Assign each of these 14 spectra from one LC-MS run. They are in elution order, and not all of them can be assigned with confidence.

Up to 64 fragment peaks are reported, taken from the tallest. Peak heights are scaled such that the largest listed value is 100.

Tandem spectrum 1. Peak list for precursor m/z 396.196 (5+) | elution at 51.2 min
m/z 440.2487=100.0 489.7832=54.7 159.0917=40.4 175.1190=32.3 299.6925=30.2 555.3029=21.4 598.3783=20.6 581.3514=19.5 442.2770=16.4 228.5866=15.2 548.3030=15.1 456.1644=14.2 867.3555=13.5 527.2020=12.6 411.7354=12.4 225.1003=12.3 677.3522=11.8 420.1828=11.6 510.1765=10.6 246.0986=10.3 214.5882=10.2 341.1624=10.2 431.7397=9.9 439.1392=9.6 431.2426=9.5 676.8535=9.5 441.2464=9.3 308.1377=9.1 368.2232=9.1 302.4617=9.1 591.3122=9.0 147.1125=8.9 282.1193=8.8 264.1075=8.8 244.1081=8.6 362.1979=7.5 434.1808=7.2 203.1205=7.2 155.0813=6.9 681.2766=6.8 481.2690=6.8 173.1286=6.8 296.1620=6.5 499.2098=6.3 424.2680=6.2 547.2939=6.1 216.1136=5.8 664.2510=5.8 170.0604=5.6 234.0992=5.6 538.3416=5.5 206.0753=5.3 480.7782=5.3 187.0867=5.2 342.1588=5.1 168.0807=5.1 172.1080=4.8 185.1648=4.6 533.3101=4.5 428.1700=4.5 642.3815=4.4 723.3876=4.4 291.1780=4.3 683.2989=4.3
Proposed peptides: not identified

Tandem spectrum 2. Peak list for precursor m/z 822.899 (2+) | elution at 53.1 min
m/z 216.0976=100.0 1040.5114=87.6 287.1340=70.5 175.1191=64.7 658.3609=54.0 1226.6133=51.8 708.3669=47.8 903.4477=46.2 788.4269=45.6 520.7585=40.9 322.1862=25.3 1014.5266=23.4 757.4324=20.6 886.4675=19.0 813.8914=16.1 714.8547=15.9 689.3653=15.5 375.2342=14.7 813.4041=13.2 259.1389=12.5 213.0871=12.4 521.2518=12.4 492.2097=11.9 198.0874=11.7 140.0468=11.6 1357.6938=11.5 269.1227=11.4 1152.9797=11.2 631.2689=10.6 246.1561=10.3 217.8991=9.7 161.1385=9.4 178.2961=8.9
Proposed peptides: {"NTAMSVHDVNAEVTR via the M+1 peak": "high, 99%"}
Marked peaks: b2 at 216.0976; y9 at 1040.5114; b3 at 287.1340; y1 at 175.1191; y11 at 1226.6133; y8 at 903.4477; y7 at 788.4269; y9²⁺ at 520.7585; y13²⁺ at 714.8547; y6 at 689.3653; y3 at 375.2342; a3 at 259.1389; b2-H2O at 198.0874; b3-H2O at 269.1227

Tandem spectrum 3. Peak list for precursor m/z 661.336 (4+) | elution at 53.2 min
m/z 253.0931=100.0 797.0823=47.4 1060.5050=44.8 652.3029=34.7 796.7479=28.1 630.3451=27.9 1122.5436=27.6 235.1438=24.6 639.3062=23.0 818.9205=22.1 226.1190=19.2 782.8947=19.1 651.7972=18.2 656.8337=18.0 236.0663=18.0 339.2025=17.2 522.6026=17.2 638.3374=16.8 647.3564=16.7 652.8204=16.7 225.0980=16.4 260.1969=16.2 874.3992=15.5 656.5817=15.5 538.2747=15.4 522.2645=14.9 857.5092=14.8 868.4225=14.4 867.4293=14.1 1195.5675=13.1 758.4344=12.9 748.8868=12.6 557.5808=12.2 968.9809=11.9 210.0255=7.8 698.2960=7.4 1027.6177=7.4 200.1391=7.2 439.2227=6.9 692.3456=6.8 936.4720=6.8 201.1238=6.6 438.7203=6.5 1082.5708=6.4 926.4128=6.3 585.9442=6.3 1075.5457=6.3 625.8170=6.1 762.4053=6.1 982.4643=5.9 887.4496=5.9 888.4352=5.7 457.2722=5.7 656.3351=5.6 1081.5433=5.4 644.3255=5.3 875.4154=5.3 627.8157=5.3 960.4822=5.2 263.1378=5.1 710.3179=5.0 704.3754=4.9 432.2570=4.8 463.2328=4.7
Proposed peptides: {"DHPQLIYHNGGDEHGIVKPSGELK via the M+2 peak": "fairly high, 90%"}
Marked peaks: b2 at 253.0931; y22³⁺+i at 797.0823; y22³⁺ at 796.7479; y6 at 630.3451; y16²⁺ at 818.9205; precursor-NH3⁴⁺+i at 656.8337; internal PQL at 339.2025; y12²⁺ at 647.3564; a2 at 225.0980; y2 at 260.1969; precursor-NH3⁴⁺ at 656.5817; y8 at 857.5092; b7 at 867.4293; y7 at 758.4344; b15³⁺ at 557.5808; y18²⁺ at 968.9809; y10 at 1027.6177; y17²⁺ at 887.4496; precursor-H2O⁴⁺ at 656.3351; b6 at 704.3754

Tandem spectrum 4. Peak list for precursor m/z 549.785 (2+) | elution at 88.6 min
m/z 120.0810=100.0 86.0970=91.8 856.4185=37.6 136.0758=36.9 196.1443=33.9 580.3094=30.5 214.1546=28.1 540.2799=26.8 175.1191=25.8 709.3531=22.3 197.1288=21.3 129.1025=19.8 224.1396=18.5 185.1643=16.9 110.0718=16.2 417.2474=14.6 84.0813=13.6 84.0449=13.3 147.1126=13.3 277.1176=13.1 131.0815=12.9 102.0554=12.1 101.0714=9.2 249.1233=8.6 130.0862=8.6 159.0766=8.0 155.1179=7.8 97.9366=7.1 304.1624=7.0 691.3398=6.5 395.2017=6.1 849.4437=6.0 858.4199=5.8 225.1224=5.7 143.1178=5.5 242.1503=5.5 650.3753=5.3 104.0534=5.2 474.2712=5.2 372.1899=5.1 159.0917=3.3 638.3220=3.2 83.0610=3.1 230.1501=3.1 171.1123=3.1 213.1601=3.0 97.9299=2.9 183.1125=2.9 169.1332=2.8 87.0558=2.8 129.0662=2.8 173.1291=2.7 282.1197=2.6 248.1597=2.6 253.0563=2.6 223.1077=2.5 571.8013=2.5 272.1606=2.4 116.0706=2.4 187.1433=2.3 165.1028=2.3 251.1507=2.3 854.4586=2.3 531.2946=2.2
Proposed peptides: {"QLFEYLER via the M+1 peak": "high, 99%"}
Marked peaks: imm F at 120.0810; imm L/I at 86.0970; y6 at 856.4185; imm Y at 136.0758; y4 at 580.3094; a2 at 214.1546; precursor-H2O²⁺ at 540.2799; y1 at 175.1191; y5 at 709.3531; b2-H2O at 224.1396; y3 at 417.2474; imm E-H2O at 84.0449; internal FE at 277.1176; imm E at 102.0554; a1 at 101.0714; internal FE-CO at 249.1233; y2 at 304.1624; y5-H2O at 691.3398; b2-NH3 at 225.1224; b2 at 242.1503; b3-NH3 at 372.1899

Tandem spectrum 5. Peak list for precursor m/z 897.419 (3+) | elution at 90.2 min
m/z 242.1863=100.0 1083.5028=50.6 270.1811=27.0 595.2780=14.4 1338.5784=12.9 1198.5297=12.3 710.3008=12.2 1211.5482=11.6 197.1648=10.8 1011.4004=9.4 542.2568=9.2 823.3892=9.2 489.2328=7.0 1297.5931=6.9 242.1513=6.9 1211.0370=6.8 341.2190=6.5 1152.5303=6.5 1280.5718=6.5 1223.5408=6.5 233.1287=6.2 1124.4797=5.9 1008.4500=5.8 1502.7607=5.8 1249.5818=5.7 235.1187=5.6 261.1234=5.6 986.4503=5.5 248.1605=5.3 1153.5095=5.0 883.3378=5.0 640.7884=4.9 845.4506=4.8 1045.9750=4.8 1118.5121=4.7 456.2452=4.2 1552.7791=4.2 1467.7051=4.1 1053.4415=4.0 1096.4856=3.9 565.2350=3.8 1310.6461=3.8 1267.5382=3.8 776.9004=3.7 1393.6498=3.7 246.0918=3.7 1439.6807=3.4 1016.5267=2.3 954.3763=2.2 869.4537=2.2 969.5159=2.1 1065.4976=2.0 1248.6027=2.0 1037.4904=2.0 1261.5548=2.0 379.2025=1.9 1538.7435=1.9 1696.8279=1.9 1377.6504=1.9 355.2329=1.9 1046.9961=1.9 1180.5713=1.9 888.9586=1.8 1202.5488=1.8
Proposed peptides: {"[Carbamidomethyl]-LVADGSPHC[Carbamidomethyl]GTAGIVDPYLDSEMTK": "medium, 70%"}
Marked peaks: a2 at 242.1863; y9 at 1083.5028; b2 at 270.1811; y5 at 595.2780; y10 at 1198.5297; y6 at 710.3008; y23²⁺+i at 1211.5482; y9²⁺ at 542.2568; y7 at 823.3892; internal DPYL at 489.2328; y11 at 1297.5931; internal AGI at 242.1513; y23²⁺ at 1211.0370; b3 at 341.2190; b13 at 1280.5718; b12 at 1223.5408; internal PY-CO at 233.1287; internal PH at 235.1187; internal PY at 261.1234; y8 at 986.4503; y2 at 248.1605; b13²⁺ at 640.7884; y19²⁺ at 1045.9750; b4 at 456.2452; y13 at 1467.7051; b14 at 1393.6498; y9-H2O at 1065.4976; y3 at 379.2025; y14 at 1538.7435; y16 at 1696.8279

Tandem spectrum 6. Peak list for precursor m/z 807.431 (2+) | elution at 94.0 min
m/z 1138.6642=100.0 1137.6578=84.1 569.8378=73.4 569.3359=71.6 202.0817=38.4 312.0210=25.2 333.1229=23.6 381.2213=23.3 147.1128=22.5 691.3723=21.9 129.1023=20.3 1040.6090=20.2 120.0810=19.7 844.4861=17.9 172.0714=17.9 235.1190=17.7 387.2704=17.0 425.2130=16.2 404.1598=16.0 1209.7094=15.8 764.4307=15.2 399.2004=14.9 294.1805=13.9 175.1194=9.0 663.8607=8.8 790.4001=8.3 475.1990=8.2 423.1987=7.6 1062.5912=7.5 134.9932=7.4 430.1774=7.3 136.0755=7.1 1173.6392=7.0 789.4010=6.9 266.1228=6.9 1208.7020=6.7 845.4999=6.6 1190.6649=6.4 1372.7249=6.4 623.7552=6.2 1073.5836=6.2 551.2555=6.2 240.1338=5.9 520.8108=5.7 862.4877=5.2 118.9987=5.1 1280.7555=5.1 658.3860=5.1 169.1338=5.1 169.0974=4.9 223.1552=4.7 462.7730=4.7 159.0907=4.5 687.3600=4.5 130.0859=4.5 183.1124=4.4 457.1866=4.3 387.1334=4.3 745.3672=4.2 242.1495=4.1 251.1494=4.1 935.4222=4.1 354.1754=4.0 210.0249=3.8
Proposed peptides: {"SNMAAPPVSVGVDLVR via the M+2 peak": "high, 99%"}
Marked peaks: y11+i at 1138.6642; y11 at 1137.6578; y11²⁺+i at 569.8378; y11²⁺ at 569.3359; b2 at 202.0817; b3 at 333.1229; y10 at 1040.6090; y8 at 844.4861; y3 at 387.2704; b4 at 404.1598; y12+i at 1209.7094; internal PPV at 294.1805; y1 at 175.1194; b5 at 475.1990; y12 at 1208.7020; internal AAP at 240.1338; y10²⁺ at 520.8108; y6 at 658.3860; b5-H2O at 457.1866; b4-NH3 at 387.1334

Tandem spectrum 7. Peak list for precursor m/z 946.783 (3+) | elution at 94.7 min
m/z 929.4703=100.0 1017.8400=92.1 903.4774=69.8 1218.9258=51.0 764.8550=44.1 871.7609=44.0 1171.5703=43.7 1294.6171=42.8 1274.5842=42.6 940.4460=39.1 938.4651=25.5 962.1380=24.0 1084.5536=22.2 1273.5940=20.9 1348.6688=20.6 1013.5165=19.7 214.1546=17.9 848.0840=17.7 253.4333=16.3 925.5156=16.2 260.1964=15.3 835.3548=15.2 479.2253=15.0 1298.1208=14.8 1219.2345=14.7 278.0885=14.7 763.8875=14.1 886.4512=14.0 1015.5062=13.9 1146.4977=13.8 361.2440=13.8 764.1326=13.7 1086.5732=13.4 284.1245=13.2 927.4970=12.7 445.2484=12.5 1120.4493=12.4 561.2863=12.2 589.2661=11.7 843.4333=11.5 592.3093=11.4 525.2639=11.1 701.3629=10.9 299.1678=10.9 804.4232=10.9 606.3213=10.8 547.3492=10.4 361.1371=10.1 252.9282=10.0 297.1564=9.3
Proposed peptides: {"QLGC[Carbamidomethyl]QC[Carbamidomethyl]LSIKDSQ[Deamidated]FSASSEYSVTLK via the M+1 peak": "very low, 35%", "QLGC[Carbamidomethyl]Q[Deamidated]C[Carbamidomethyl]LSIKDSQFSASSEYSVTLK via the M+1 peak": "very low, 25%", "Q[Deamidated]LGC[Carbamidomethyl]QC[Carbamidomethyl]LSIKDSQFSASSEYSVTLK via the M+1 peak": "very low, 15%", "QLGC[Carbamidomethyl]QC[Carbamidomethyl]LSIKDSQFSASSEYSVTLK via the M+2 peak": "very low, 15%"}
Marked peaks for the leading candidate: y11 at 1171.5703; precursor-H2O³⁺ at 940.4460; y10 at 1084.5536; y9 at 1013.5165; a2 at 214.1546; y2 at 260.1964; y3 at 361.2440; b3 at 299.1678; y5 at 547.3492

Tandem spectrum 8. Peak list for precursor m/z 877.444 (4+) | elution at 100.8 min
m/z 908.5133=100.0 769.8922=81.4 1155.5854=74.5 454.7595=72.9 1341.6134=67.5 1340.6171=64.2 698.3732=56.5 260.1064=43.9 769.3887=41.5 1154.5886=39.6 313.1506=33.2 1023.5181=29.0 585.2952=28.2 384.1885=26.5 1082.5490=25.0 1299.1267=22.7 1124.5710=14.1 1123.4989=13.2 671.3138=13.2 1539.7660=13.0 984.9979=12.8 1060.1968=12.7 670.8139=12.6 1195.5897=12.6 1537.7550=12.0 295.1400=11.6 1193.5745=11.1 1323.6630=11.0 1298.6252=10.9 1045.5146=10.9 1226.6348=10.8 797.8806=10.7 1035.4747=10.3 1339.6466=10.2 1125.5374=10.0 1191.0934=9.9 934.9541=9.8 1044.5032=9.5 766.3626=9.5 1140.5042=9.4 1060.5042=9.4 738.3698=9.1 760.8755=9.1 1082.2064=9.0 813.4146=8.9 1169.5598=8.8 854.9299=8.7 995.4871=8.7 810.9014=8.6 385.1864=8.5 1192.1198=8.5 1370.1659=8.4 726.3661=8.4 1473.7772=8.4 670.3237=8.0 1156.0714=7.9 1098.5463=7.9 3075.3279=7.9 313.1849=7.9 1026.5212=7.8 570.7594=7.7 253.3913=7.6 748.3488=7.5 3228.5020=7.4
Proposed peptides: {"C[Carbamidomethyl]VLGAQHPEMPPVVTHNVLNDATDPILC[Carbamidomethyl]HIR via the M+3 peak": "medium, 65%", "C[Carbamidomethyl]VLGAQHPEMPPVVTHN[Deamidated]VLNDATDPILC[Carbamidomethyl]HIR via the M+2 peak": "very low, 25%"}
Marked peaks for the leading candidate: y7 at 908.5133; y13²⁺+i at 769.8922; y7²⁺ at 454.7595; y5 at 698.3732; b2 at 260.1064; y13²⁺ at 769.3887; y4 at 585.2952; y29³⁺+i at 1082.5490; b24²⁺+i at 1299.1267; y9 at 1124.5710; b10 at 1123.4989; y13 at 1537.7550; b24²⁺ at 1298.6252; y28³⁺ at 1044.5032; b7 at 766.3626; a7 at 738.3698; y13-NH3²⁺ at 760.8755; y29³⁺ at 1082.2064; b7-H2O at 748.3488

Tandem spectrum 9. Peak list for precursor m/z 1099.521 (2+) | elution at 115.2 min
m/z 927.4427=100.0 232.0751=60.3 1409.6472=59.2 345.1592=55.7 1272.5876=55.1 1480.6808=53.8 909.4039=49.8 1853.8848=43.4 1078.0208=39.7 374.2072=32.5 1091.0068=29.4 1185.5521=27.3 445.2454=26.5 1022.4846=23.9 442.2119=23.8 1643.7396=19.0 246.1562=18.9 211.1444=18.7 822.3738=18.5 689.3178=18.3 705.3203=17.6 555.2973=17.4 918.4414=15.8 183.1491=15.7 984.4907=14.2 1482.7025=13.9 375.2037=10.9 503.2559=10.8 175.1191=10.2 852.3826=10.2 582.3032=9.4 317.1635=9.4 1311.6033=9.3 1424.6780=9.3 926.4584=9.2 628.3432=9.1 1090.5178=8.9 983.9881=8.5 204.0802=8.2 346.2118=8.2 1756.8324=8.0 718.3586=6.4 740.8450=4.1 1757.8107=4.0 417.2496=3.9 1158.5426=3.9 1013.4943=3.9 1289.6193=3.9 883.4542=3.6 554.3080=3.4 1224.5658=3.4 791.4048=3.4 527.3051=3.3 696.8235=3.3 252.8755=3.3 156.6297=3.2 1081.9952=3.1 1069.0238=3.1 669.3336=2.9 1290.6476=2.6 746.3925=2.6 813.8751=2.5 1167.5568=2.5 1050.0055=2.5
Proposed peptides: {"[Carbamyl]-GMLPLYAHSYLGYGEQEAR": "fairly high, 90%"}
Marked peaks: y16²⁺ at 927.4427; b2 at 232.0751; y12 at 1409.6472; b3 at 345.1592; y11 at 1272.5876; y13 at 1480.6808; y8 at 909.4039; y16 at 1853.8848; internal PLY at 374.2072; precursor-NH3²⁺ at 1091.0068; y10 at 1185.5521; internal PLYA at 445.2454; y9 at 1022.4846; b4 at 442.2119; y14 at 1643.7396; y2 at 246.1562; internal LP at 211.1444; y14²⁺ at 822.3738; y6 at 689.3178; y12²⁺ at 705.3203; b5 at 555.2973; y16-H2O²⁺ at 918.4414; internal LP-CO at 183.1491; y17²⁺+i at 984.4907; y3 at 375.2037; y4 at 503.2559; y1 at 175.1191; y7 at 852.3826; internal PLYAH at 582.3032; a3 at 317.1635; b8 at 926.4584; precursor-H2O²⁺ at 1090.5178; y17²⁺ at 983.9881; a2 at 204.0802; y15 at 1756.8324; b6 at 718.3586; y13²⁺ at 740.8450; b10-H2O at 1158.5426; b9 at 1013.4943; b11 at 1289.6193; a5 at 527.3051; internal PLYAHS at 669.3336; y10-H2O at 1167.5568

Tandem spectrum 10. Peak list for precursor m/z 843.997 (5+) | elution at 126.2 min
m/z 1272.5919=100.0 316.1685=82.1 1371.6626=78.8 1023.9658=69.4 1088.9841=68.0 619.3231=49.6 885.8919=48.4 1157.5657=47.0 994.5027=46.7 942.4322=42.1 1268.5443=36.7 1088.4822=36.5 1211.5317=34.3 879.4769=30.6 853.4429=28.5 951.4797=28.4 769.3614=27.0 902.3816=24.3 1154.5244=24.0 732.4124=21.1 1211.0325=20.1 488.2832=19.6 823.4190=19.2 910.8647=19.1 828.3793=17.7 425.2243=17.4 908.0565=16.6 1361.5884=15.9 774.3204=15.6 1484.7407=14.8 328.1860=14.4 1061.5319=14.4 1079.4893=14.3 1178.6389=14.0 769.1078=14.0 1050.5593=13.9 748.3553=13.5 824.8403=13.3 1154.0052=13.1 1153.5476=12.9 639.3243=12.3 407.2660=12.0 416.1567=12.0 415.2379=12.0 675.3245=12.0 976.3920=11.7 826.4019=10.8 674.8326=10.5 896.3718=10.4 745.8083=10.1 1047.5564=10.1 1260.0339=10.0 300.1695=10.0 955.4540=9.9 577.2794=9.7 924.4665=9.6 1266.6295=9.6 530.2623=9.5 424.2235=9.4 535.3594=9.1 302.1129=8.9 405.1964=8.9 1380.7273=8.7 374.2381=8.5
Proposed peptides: {"VKPPLVTAEDQMALWDNMEYIDC[Carbamidomethyl]FATDHAPHTIEEK via the M+1 peak": "high, 99%"}
Marked peaks: internal MAL at 316.1685; y17²⁺ at 1023.9658; y18²⁺+i at 1088.9841; y5 at 619.3231; y15²⁺ at 885.8919; b20-H2O²⁺ at 1157.5657; y16²⁺ at 942.4322; y21²⁺ at 1268.5443; y18²⁺ at 1088.4822; y20²⁺+i at 1211.5317; y7 at 853.4429; y20²⁺ at 1211.0325; y14²⁺ at 828.3793; y22³⁺ at 908.0565; y22²⁺ at 1361.5884; y9 at 1061.5319; y18-H2O²⁺ at 1079.4893; b11 at 1178.6389; y13²⁺ at 748.3553; y19²⁺ at 1154.0052; internal PPLV at 407.2660; internal WDN at 416.1567; y12²⁺ at 674.8326; y21-NH3²⁺ at 1260.0339; y8 at 924.4665; b5 at 535.3594; y3 at 405.1964; b13 at 1380.7273

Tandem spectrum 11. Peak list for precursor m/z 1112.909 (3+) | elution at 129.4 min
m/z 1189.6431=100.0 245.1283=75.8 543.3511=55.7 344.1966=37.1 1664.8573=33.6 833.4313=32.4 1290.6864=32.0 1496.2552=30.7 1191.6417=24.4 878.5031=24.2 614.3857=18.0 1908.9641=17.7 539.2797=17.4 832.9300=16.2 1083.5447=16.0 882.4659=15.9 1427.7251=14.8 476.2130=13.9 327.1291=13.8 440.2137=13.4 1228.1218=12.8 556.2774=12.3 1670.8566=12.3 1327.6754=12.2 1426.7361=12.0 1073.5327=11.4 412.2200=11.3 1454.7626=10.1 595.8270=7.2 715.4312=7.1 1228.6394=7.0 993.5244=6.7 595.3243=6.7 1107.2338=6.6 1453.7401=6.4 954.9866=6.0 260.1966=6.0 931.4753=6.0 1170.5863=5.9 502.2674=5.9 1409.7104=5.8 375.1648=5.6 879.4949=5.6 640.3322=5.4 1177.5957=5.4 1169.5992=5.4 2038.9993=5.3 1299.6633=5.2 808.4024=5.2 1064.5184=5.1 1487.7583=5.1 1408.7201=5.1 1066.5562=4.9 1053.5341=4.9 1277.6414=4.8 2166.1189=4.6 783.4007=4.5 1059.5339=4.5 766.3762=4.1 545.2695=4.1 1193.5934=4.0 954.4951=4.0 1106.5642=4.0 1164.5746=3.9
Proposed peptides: {"FPVPDNLVTWKEPFPNYTPVDYTAPSVLK via the M+2 peak": "high, 99%"}
Marked peaks: y11 at 1189.6431; b2 at 245.1283; y5 at 543.3511; b3 at 344.1966; y15 at 1664.8573; y15²⁺+i at 833.4313; y12 at 1290.6864; y26²⁺ at 1496.2552; y8 at 878.5031; y6 at 614.3857; y17 at 1908.9641; internal PDNLV at 539.2797; y15²⁺ at 832.9300; y19²⁺ at 1083.5447; b8 at 882.4659; internal PNYT at 476.2130; internal PDN at 327.1291; internal PDNL at 440.2137; b5 at 556.2774; b14 at 1670.8566; b12 at 1426.7361; b18²⁺ at 1073.5327; y11²⁺+i at 595.8270; y7 at 715.4312; y9 at 993.5244; y11²⁺ at 595.3243; y13 at 1453.7401; y17²⁺ at 954.9866; y2 at 260.1966; internal KEPF at 502.2674; b12-NH3 at 1409.7104; internal PNY at 375.1648; internal PDNLVT at 640.3322; b10 at 1169.5992; b18-H2O²⁺ at 1064.5184; y26-NH3²⁺ at 1487.7583; b12-H2O at 1408.7201; y19 at 2166.1189; b7 at 783.4007; b7-NH3 at 766.3762; internal TWKE at 545.2695; precursor-NH3³⁺ at 1106.5642

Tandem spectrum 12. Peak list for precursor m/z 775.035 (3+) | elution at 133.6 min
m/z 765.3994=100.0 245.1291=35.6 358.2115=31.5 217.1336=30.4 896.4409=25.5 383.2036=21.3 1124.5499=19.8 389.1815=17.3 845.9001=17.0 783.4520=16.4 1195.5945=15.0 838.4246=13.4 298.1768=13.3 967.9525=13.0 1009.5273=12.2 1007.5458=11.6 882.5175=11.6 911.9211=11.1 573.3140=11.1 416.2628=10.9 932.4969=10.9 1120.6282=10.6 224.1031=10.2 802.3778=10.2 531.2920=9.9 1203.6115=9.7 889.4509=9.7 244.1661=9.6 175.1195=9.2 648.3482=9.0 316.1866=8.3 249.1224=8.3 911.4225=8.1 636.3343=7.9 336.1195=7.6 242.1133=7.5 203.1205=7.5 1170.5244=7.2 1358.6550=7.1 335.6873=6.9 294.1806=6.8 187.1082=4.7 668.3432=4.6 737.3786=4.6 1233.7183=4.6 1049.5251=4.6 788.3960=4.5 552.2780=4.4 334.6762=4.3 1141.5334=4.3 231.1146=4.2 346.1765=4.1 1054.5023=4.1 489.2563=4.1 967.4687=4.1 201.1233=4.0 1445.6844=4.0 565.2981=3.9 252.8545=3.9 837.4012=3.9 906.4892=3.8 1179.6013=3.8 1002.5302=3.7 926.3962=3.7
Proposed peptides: {"[Carbamyl]-TPFLMSGTSYADLMPHDLQR": "fairly high, 90%"}
Marked peaks: y6 at 765.3994; internal PF at 245.1291; internal PFL at 358.2115; internal PF-CO at 217.1336; y7 at 896.4409; y6²⁺ at 383.2036; y9 at 1124.5499; b3 at 389.1815; y15²⁺ at 845.9001; y10 at 1195.5945; y17²⁺ at 967.9525; y8 at 1009.5273; y16²⁺+i at 911.9211; y3 at 416.2628; b2-H2O at 224.1031; y14²⁺ at 802.3778; y4 at 531.2920; y1 at 175.1195; y16²⁺ at 911.4225; b2 at 242.1133; y11 at 1358.6550; y5 at 668.3432; y5²⁺ at 334.6762; internal PFLM at 489.2563; y12 at 1445.6844

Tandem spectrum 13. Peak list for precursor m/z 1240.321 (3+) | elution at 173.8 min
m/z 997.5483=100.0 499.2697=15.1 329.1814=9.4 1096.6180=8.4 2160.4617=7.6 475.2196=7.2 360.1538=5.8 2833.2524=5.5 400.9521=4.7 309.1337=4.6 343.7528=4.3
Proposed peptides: {"SIQLPAETVSTMLSC[Carbamidomethyl]LQVYLATSQVPPGMVEVIR via the M+1 peak": "low, 60%"}
Marked peaks: y9 at 997.5483; y9²⁺ at 499.2697; b3 at 329.1814; y10 at 1096.6180

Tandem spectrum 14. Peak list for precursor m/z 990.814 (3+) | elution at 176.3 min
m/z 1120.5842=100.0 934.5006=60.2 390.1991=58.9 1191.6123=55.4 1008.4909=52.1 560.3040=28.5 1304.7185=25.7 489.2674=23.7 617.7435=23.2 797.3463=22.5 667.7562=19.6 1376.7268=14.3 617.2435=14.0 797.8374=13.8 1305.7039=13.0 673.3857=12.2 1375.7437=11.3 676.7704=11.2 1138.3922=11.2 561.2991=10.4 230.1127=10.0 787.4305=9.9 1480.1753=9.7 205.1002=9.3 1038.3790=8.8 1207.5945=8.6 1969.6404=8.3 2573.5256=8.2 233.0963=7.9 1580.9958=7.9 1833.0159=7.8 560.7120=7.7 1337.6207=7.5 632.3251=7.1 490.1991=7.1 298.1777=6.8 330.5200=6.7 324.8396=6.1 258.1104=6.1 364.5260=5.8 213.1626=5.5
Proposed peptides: {"TMQEMDDDATLTQLALAWFNLAVGGEK via the M+2 peak": "high, 98%"}
Marked peaks: y10 at 1120.5842; y9 at 934.5006; y4 at 390.1991; y11 at 1191.6123; y6 at 560.3040; y12 at 1304.7185; y5 at 489.2674; y7 at 673.3857; y13 at 1375.7437; b10 at 1138.3922; internal TQ at 230.1127; y8 at 787.4305; a2 at 205.1002; b2 at 233.0963; b4 at 490.1991; internal QE at 258.1104

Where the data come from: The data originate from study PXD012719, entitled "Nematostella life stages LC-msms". Sample: Nematostella vectensis. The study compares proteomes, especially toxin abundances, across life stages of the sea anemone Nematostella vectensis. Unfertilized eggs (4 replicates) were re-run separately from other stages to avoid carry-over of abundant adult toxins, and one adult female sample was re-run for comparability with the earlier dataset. Protease for the digest: trypsin. Note that the data were acquired on Q Exactive with HCD fragmentation.